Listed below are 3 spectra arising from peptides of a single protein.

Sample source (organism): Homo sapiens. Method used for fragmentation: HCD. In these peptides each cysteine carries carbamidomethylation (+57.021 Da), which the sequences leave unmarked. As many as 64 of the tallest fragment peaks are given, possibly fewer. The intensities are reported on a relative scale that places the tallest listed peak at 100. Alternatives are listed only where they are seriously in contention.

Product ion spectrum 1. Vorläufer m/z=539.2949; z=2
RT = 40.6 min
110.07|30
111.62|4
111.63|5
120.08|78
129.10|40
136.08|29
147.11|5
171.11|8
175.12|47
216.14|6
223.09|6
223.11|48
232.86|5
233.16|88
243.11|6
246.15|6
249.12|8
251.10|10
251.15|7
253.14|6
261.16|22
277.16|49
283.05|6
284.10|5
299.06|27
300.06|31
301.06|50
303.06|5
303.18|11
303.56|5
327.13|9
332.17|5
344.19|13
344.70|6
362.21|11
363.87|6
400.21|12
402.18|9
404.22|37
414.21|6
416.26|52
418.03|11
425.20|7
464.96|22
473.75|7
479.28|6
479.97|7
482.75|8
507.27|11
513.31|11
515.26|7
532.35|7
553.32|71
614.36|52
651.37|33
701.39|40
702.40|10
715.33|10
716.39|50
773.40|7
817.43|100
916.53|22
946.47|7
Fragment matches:
ion	m/z
imm(H)	110.07
imm(F)	120.08
imm(Y)	136.08
y1	175.12
a2	233.16
internal-FT	249.12
internal-HL	251.15
b2	261.16
y4++	277.16
y2	303.18
b3-H2O	344.19
b3	362.21
y6-H2O++	400.21
internal-TYH	402.18
internal-YHL	414.21
y3	416.26
y7-H2O++	473.75
y7++	482.75
internal-TYHL	515.26
y4	553.32
y5	716.39
y6	817.43
y7-H2O	946.47
Ranking:
1. LFTYHLQR [confident]

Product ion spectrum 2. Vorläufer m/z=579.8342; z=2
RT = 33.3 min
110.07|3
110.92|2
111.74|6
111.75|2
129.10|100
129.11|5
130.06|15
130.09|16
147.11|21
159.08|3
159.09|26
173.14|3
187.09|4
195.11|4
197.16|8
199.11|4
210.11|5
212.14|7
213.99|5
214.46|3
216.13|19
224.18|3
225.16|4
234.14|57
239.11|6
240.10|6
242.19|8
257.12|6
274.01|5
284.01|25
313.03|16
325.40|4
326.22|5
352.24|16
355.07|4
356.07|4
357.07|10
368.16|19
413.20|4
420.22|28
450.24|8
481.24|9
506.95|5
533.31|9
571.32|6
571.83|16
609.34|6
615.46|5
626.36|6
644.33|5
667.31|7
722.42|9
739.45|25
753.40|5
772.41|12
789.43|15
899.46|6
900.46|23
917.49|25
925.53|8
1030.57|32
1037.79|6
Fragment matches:
ion	m/z
y1-H2O	129.10
y1-NH3	130.09
y1	147.11
imm(W)	159.09
y2-H2O	216.13
b2-H2O	224.18
b2-NH3	225.16
y2	234.14
b2	242.19
internal-QQ	257.12
b3-H2O	352.24
y3	420.22
y7-H2O++	450.24
y4	533.31
precursor-NH3++	571.32
b5-NH3	609.34
b5	626.36
y5-NH3	644.33
b6-NH3	722.42
b6	739.45
y6	789.43
y7-NH3	900.46
y7	917.49
b7	925.53
y8	1030.57
Ranking:
1. KLQQQLWSK [confident]

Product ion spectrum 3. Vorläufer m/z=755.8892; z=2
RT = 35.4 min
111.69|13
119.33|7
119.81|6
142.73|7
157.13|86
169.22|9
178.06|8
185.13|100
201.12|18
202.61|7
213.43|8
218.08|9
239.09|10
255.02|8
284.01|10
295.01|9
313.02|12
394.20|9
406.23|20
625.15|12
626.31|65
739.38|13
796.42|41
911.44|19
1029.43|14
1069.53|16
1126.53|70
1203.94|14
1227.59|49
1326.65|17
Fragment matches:
ion	m/z
a2	157.13
b2	185.13
y2-NH3	201.12
y4	406.23
y6	626.31
y8	796.42
y9	911.44
y11	1069.53
y12	1126.53
y13	1227.59
y14	1326.65
Ranking:
1. AIVTGGTDGIGYSTAK [confident]

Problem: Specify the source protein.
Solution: Polyprenol dehydrogenase (DHRSX, Q8N5I4).

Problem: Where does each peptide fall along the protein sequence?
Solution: AIVTGGTDGIGYSTAK (46-61), LFTYHLQR (217-224), KLQQQLWSK (310-318).

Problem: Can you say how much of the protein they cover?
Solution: 10% (33 of 330 residues).